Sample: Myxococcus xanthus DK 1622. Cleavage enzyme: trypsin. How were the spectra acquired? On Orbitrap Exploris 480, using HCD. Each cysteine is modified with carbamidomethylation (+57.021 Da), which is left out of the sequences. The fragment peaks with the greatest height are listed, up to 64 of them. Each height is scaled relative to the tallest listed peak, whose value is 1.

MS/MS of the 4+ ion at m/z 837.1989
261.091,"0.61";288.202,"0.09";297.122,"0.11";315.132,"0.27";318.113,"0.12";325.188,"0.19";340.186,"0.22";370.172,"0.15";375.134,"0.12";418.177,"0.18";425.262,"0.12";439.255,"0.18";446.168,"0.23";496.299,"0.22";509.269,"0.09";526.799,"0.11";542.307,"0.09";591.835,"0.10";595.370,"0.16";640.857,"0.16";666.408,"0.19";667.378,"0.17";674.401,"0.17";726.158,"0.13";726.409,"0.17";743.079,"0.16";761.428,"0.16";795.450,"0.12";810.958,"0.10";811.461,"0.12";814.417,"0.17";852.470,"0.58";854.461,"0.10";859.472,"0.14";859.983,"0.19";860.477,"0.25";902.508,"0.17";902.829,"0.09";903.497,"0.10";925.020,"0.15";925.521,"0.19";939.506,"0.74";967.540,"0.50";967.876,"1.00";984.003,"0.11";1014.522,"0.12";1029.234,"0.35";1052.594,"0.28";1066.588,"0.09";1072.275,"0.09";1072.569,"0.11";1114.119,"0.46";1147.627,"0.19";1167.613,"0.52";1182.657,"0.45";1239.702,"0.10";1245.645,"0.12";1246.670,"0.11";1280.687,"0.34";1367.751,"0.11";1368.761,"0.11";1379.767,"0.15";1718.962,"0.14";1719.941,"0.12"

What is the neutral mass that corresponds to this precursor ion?
3344.766 Da, the result of (m/z minus 1.00728) times 4.

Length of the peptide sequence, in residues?
Residue count: 32.

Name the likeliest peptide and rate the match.
MEGGAPVQVIHPPSQVPIEVLDLSGEAVAHLR 0.99

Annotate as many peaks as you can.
{"y2": 288.202, "y3": 425.262, "y4": 496.299, "y5": 595.370, "y6": 666.408, "y7": 795.450, "y8": 852.470, "y9": 939.506, "y10": 1052.594, "y10++": 526.799, "y11": 1167.613, "y12": 1280.687, "y12++": 640.857, "y13": 1379.767, "y15++": 811.461, "y16": 1718.962, "y16++": 859.983, "y21++": 1114.119, "y21+++": 743.079, "y22++": 1182.657, "y24+++": 859.472, "y27+++": 967.540, "y30+++": 1029.234, "b2": 261.091, "b3": 318.113, "b4": 375.134, "b5": 446.168, "b16++": 814.417, "b19++": 984.003, "y6-NH3++": 325.188, "a5": 418.177, "int(EGGA)": 315.132, "int(PIE)": 340.186, "int(VPIE)": 439.255, "int(PVQVIH)": 674.401, "y16++ isotope": 860.477, "y27+++ isotope": 967.876}

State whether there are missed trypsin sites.
No missed sites.

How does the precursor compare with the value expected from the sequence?
Expected m/z 837.1961; deviation +3.4 ppm.

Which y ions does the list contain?
y2, y3, y4, y5, y6, y7, y8, y9, y10, y11, y12, y13, y15, y16, y21, y22, y24, y27 and y30.

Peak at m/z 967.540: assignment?
The signal at m/z 967.540 is annotated y27+++: the last 27 residues (PVQVIHPPSQVPIEVLDLSGEAVAHLR), charge 3+.